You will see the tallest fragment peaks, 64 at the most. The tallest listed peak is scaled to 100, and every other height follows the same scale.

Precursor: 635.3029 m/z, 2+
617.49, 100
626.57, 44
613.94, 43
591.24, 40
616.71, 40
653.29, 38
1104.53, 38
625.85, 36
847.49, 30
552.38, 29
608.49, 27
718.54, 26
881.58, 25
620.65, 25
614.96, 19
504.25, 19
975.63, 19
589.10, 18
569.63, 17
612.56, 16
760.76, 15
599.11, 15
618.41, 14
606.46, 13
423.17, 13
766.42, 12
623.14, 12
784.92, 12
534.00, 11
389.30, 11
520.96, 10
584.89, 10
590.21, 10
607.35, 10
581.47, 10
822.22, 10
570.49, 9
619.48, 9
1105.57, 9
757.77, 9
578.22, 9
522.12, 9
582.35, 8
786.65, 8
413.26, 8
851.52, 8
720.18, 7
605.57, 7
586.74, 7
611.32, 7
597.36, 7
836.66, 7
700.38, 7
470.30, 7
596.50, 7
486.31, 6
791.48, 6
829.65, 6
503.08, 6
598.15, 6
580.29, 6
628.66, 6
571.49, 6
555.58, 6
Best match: AGFLDLTEQEF
ID confidence: 0.99
Runners-up: none close
Modified residues: none
Elemental formula: C58H84N12O20
Intensity explained: 43%
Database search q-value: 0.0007
Precursor neutral mass: 1268.591 Da
Residues the ladder does not order: A1-L4
Identified fragments:
617.49, 100 b6
626.57, 44 parent-18(2+)
613.94, 43 ?
591.24, 40 ?
616.71, 40 ?
653.29, 38 y5
1104.53, 38 b10
625.85, 36 ?
847.49, 30 b8
552.38, 29 y4
608.49, 27 ?
718.54, 26 b7
881.58, 25 y7
620.65, 25 ?
614.96, 19 ?
504.25, 19 b5
975.63, 19 b9
589.10, 18 ?
569.63, 17 ?
612.56, 16 ?
760.76, 15 ?
599.11, 15 ?
618.41, 14 b6 isotope
606.46, 13 ?
423.17, 13 y3
766.42, 12 y6
623.14, 12 ?
784.92, 12 ?
534.00, 11 ?
389.30, 11 b4
520.96, 10 ?
584.89, 10 ?
590.21, 10 ?
607.35, 10 ?
581.47, 10 ?
822.22, 10 ?
570.49, 9 ?
619.48, 9 ?
1105.57, 9 b10 isotope
757.77, 9 ?
578.22, 9 ?
522.12, 9 ?
582.35, 8 ?
786.65, 8 ?
413.26, 8 ?
851.52, 8 ?
720.18, 7 ?
605.57, 7 ?
586.74, 7 ?
611.32, 7 ?
597.36, 7 ?
836.66, 7 ?
700.38, 7 b7-18
470.30, 7 ?
596.50, 7 ?
486.31, 6 b5-18
791.48, 6 ?
829.65, 6 b8-18
503.08, 6 ?
598.15, 6 ?
580.29, 6 ?
628.66, 6 ?
571.49, 6 ?
555.58, 6 ?

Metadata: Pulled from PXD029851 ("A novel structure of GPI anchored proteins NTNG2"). The material is from Homo sapiens. The enzyme used for digestion was chymotrypsin. The peptides were measured on LTQ Orbitrap Velos. The fragment scans are low resolution (about ±0.5 m/z).